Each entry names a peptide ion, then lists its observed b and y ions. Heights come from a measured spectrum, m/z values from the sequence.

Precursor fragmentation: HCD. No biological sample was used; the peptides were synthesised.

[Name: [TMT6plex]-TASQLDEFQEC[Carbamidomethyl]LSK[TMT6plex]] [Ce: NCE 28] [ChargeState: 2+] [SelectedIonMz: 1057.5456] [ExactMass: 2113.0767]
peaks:
1. m/z=331.2179, I=36 = b1
2. m/z=376.2757, I=49 = y1
3. m/z=402.2550, I=43 = b2
4. m/z=463.3078, I=50 = y2
5. m/z=489.2870, I=28 = b3
6. m/z=576.3918, I=21 = y3
7. m/z=617.3456, I=45 = b4
8. m/z=730.4297, I=40 = b5
9. m/z=736.4225, I=44 = y4
10. m/z=845.4566, I=100 = b6
11. m/z=865.4651, I=29 = y5
12. m/z=974.4992, I=40 = b7
13. m/z=993.5236, I=28 = y6
14. m/z=1121.5676, I=25 = b8
15. m/z=1140.5920, I=35 = y7
16. m/z=1249.6262, I=16 = b9
17. m/z=1269.6346, I=56 = y8
18. m/z=1378.6688, I=19 = b10
19. m/z=1384.6616, I=29 = y9
20. m/z=1497.7456, I=14 = y10
21. m/z=1538.6995, I=6 = b11
22. m/z=1651.7834, I=7 = b12
23. m/z=1712.8363, I=9 = y12
24. m/z=1783.8734, I=6 = y13

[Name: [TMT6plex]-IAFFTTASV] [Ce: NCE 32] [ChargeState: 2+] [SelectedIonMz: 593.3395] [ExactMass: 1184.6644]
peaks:
1. m/z=118.0863, I=12 = y1
2. m/z=205.1183, I=76 = y2
3. m/z=276.1554, I=7 = y3
4. m/z=343.2543, I=9 = b1
5. m/z=414.2914, I=18 = b2
6. m/z=561.3598, I=100 = b3
7. m/z=708.4282, I=67 = b4
8. m/z=809.4759, I=46 = b5
9. m/z=910.5236, I=35 = b6
10. m/z=981.5607, I=19 = b7
11. m/z=1068.5928, I=4 = b8

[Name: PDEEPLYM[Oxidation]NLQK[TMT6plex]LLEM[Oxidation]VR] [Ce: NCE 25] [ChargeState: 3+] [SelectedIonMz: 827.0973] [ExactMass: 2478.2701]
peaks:
1. m/z=175.1190, I=8 = y1
2. m/z=213.0870, I=25 = b2
3. m/z=342.1296, I=19 = b3
4. m/z=471.1722, I=64 = b4
5. m/z=550.2654, I=3 = y4
6. m/z=567.3493, I=3 = y7^2
7. m/z=568.2249, I=3 = b5
8. m/z=631.3786, I=3 = y8^2
9. m/z=663.3494, I=6 = y5
10. m/z=681.3090, I=6 = b6
11. m/z=744.9421, I=8 = y10^2
12. m/z=776.4335, I=3 = y6
13. m/z=818.4598, I=22 = y11^2
14. m/z=844.3723, I=6 = b7
15. m/z=852.4293, I=3 = b12^2
16. m/z=899.9915, I=14 = y12^2
17. m/z=956.5335, I=8 = y13^2
18. m/z=965.5133, I=6 = b14^2
19. m/z=1005.0599, I=100 = y14^2
20. m/z=1069.5812, I=11 = y15^2
21. m/z=1134.1025, I=14 = y16^2
22. m/z=1191.6160, I=11 = y17^2

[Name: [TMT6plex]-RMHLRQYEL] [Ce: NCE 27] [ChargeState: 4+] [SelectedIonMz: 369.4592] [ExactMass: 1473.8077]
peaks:
1. m/z=132.1019, I=17 = y1
2. m/z=193.6393, I=2 = b1^2
3. m/z=308.5235, I=7 = b5^3
4. m/z=327.6890, I=4 = b3^2
5. m/z=351.2097, I=38 = b6^3
6. m/z=405.5641, I=50 = b7^3
7. m/z=448.5783, I=100 = b8^3
8. m/z=462.2816, I=6 = b5^2
9. m/z=526.3109, I=1 = b6^2
10. m/z=607.8425, I=2 = b7^2

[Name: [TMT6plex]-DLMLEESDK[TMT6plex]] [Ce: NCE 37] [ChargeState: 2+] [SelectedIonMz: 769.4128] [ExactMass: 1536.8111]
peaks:
1. m/z=345.1971, I=100 = b1
2. m/z=376.2757, I=90 = y1
3. m/z=458.2812, I=58 = b2
4. m/z=491.3027, I=10 = y2
5. m/z=578.3347, I=22 = y3
6. m/z=589.3217, I=57 = b3
7. m/z=702.4058, I=23 = b4
8. m/z=707.3773, I=16 = y4
9. m/z=831.4484, I=21 = b5
10. m/z=836.4199, I=14 = y5
11. m/z=949.5040, I=14 = y6
12. m/z=960.4910, I=12 = b6
13. m/z=1047.5229, I=4 = b7
14. m/z=1080.5444, I=9 = y7
15. m/z=1162.5499, I=13 = b8
16. m/z=1193.6285, I=8 = y8

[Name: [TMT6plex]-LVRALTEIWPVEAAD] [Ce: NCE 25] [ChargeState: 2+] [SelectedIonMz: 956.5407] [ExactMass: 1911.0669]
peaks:
1. m/z=205.0819, I=3 = y2
2. m/z=276.1190, I=1 = y3
3. m/z=343.2543, I=2 = b1
4. m/z=405.1616, I=6 = y4
5. m/z=442.3227, I=2 = b2
6. m/z=504.2300, I=1 = y5
7. m/z=506.8213, I=2 = b7^2
8. m/z=563.3633, I=6 = b8^2
9. m/z=598.4238, I=2 = b3
10. m/z=601.2828, I=56 = y6
11. m/z=656.4030, I=34 = b9^2
12. m/z=704.9293, I=17 = b10^2
13. m/z=754.4636, I=40 = b11^2
14. m/z=782.5450, I=3 = b5
15. m/z=787.3621, I=24 = y7
16. m/z=818.9849, I=88 = b12^2
17. m/z=854.5034, I=100 = b13^2
18. m/z=883.5927, I=2 = b6
19. m/z=890.0220, I=85 = b14^2
20. m/z=900.4462, I=3 = y8
21. m/z=1012.6353, I=9 = b7
22. m/z=1125.7194, I=23 = b8
23. m/z=1311.7986, I=56 = b9
24. m/z=1470.7587, I=1 = y13
25. m/z=1507.9198, I=7 = b11
26. m/z=1636.9624, I=2 = b12

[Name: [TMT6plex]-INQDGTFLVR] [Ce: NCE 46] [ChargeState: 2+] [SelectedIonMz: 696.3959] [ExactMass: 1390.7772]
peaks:
1. m/z=175.1190, I=100 = y1
2. m/z=274.1874, I=13 = y2
3. m/z=343.2543, I=36 = b1
4. m/z=387.2714, I=7 = y3
5. m/z=457.2972, I=25 = b2
6. m/z=534.3398, I=7 = y4
7. m/z=585.3558, I=13 = b3
8. m/z=635.3875, I=2 = y5
9. m/z=692.4090, I=50 = y6
10. m/z=700.3827, I=31 = b4
11. m/z=757.4042, I=26 = b5
12. m/z=807.4359, I=3 = y7
13. m/z=858.4518, I=22 = b6
14. m/z=935.4945, I=2 = y8
15. m/z=1005.5203, I=6 = b7
16. m/z=1049.5375, I=3 = y9

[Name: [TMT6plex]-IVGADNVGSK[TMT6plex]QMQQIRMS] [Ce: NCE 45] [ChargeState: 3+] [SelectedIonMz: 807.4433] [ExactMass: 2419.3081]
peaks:
1. m/z=237.0903, I=5 = y2
2. m/z=343.2543, I=100 = b1
3. m/z=393.1915, I=10 = y3
4. m/z=442.3227, I=31 = b2
5. m/z=499.3441, I=25 = b3
6. m/z=506.2755, I=6 = y4
7. m/z=511.2495, I=4 = y8^2
8. m/z=570.3813, I=13 = b4
9. m/z=634.3341, I=5 = y5
10. m/z=685.4082, I=35 = b5
11. m/z=689.8785, I=1 = y9^2
12. m/z=700.4191, I=5 = b10^2
13. m/z=761.9052, I=2 = y11^2
14. m/z=762.3927, I=7 = y6
15. m/z=764.4484, I=5 = b11^2
16. m/z=799.4511, I=23 = b6
17. m/z=868.4609, I=2 = y13^2
18. m/z=893.4332, I=5 = y7
19. m/z=893.9979, I=1 = b13^2
20. m/z=898.5195, I=3 = b7
21. m/z=955.5410, I=3 = b8
22. m/z=1021.4918, I=4 = y8
23. m/z=1042.5730, I=3 = b9

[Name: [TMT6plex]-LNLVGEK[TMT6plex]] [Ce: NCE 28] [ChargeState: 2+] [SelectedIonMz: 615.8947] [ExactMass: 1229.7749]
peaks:
1. m/z=343.2543, I=68 = b1
2. m/z=376.2757, I=44 = y1
3. m/z=457.2972, I=31 = b2
4. m/z=505.3183, I=8 = y2
5. m/z=562.3398, I=100 = y3
6. m/z=570.3813, I=49 = b3
7. m/z=661.4082, I=56 = y4
8. m/z=669.4497, I=69 = b4
9. m/z=726.4711, I=9 = b5
10. m/z=774.4922, I=25 = y5
11. m/z=855.5137, I=27 = b6
12. m/z=888.5352, I=58 = y6

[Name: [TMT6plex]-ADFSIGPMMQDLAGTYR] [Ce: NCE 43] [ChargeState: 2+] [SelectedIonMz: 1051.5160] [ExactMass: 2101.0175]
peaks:
1. m/z=175.1190, I=29 = y1
2. m/z=301.2073, I=24 = b1
3. m/z=338.1823, I=10 = y2
4. m/z=416.2343, I=100 = b2
5. m/z=496.2514, I=7 = y4
6. m/z=563.3027, I=30 = b3
7. m/z=567.2885, I=8 = y5
8. m/z=650.3347, I=50 = b4
9. m/z=680.3726, I=56 = y6
10. m/z=763.4188, I=14 = b5
11. m/z=795.3995, I=3 = y7
12. m/z=820.4402, I=30 = b6
13. m/z=1048.5334, I=7 = b8
14. m/z=1054.4987, I=5 = y9
15. m/z=1282.5918, I=7 = y11
16. m/z=1339.6133, I=13 = y12
17. m/z=1686.7979, I=4 = y15

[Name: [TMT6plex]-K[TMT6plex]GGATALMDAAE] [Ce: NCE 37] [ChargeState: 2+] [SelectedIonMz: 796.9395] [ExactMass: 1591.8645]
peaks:
1. m/z=148.0604, I=8 = y1
2. m/z=219.0975, I=6 = y2
3. m/z=472.8001, I=79 = b6^2
4. m/z=529.3422, I=50 = b7^2
5. m/z=587.4281, I=5 = b1
6. m/z=594.8624, I=11 = b8^2
7. m/z=644.4496, I=1 = b2
8. m/z=652.3759, I=100 = b9^2
9. m/z=687.8944, I=11 = b10^2
10. m/z=701.4710, I=2 = b3
11. m/z=723.4130, I=2 = b11^2
12. m/z=772.5081, I=4 = b4
13. m/z=873.5558, I=7 = b5
14. m/z=944.5930, I=11 = b6
15. m/z=1057.6770, I=6 = b7
16. m/z=1188.7175, I=1 = b8
17. m/z=1303.7444, I=3 = b9

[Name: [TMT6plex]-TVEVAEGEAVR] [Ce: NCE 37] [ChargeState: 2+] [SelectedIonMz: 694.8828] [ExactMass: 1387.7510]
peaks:
1. m/z=175.1190, I=100 = y1
2. m/z=274.1874, I=9 = y2
3. m/z=331.2179, I=66 = b1
4. m/z=345.2245, I=58 = y3
5. m/z=430.2863, I=29 = b2
6. m/z=474.2671, I=4 = y4
7. m/z=531.2885, I=74 = y5
8. m/z=559.3289, I=83 = b3
9. m/z=658.3973, I=64 = b4
10. m/z=660.3311, I=13 = y6
11. m/z=729.4344, I=65 = b5
12. m/z=731.3682, I=36 = y7
13. m/z=830.4366, I=56 = y8
14. m/z=858.4770, I=55 = b6
15. m/z=915.4985, I=37 = b7
16. m/z=959.4792, I=48 = y9
17. m/z=1044.5410, I=60 = b8
18. m/z=1058.5476, I=58 = y10
19. m/z=1115.5781, I=46 = b9
20. m/z=1214.6466, I=27 = b10

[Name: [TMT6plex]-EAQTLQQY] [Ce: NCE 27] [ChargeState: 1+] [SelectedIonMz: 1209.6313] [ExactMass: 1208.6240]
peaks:
1. m/z=310.1397, I=2 = y2
2. m/z=359.2128, I=18 = b1
3. m/z=430.2499, I=16 = b2
4. m/z=438.1983, I=2 = y3
5. m/z=551.2824, I=1 = y4
6. m/z=558.3085, I=43 = b3
7. m/z=659.3562, I=63 = b4
8. m/z=772.4402, I=90 = b5
9. m/z=780.3887, I=2 = y6
10. m/z=851.4258, I=3 = y7
11. m/z=900.4988, I=100 = b6
12. m/z=1028.5574, I=83 = b7

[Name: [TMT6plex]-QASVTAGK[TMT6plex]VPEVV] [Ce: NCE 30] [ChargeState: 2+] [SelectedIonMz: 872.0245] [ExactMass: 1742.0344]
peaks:
1. m/z=217.1547, I=1 = y2
2. m/z=358.2288, I=15 = b1
3. m/z=429.2659, I=10 = b2
4. m/z=443.2500, I=11 = y4
5. m/z=516.2979, I=9 = b3
6. m/z=542.3184, I=2 = y5
7. m/z=601.3689, I=28 = b8^2
8. m/z=615.3663, I=11 = b4
9. m/z=650.9031, I=100 = b9^2
10. m/z=699.4294, I=2 = b10^2
11. m/z=716.4140, I=7 = b5
12. m/z=763.9507, I=48 = b11^2
13. m/z=787.4511, I=7 = b6
14. m/z=813.4850, I=43 = b12^2
15. m/z=844.4726, I=3 = b7
16. m/z=899.5764, I=2 = y6
17. m/z=956.5978, I=7 = y7
18. m/z=1027.6349, I=4 = y8
19. m/z=1128.6826, I=9 = y9
20. m/z=1201.7305, I=4 = b8
21. m/z=1227.7510, I=3 = y10
22. m/z=1300.7990, I=8 = b9
23. m/z=1314.7831, I=4 = y11
24. m/z=1385.8202, I=5 = y12